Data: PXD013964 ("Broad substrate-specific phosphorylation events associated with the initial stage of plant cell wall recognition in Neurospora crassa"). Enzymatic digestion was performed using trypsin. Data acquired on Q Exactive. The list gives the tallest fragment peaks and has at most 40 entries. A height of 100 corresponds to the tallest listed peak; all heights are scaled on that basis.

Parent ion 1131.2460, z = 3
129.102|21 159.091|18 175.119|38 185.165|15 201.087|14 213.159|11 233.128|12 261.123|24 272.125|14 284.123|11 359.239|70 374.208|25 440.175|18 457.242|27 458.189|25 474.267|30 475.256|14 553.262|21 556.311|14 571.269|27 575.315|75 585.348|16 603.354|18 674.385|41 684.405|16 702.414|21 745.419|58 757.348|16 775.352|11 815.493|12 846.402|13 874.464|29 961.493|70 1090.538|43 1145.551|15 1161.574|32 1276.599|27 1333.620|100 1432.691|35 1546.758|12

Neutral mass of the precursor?
The m/z less the proton mass (1.00728), all multiplied by 3, is 3390.716 Da.

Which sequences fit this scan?
- ATESSIWAEAVKPYLTVIVGDAESEAVTDALR: very strong

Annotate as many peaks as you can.
159.091: Imm-W
175.119: y1
185.165: internal VI-CO
201.087: internal AE
213.159: internal VI
233.128: internal PY-CO
261.123: internal PY
272.125: internal AEA
284.123: b3-H2O
359.239: y3
374.208: internal PYL
457.242: y4-NH3
458.189: b5-H2O
474.267: y4
475.256: internal PYLT
571.269: b6-H2O
575.315: y5
674.385: y6
745.419: y7
757.348: b7-H2O
846.402: b8
874.464: y8
961.493: y9
1090.538: y10
1145.551: b11
1161.574: y11
1276.599: y12
1333.620: y13
1432.691: y14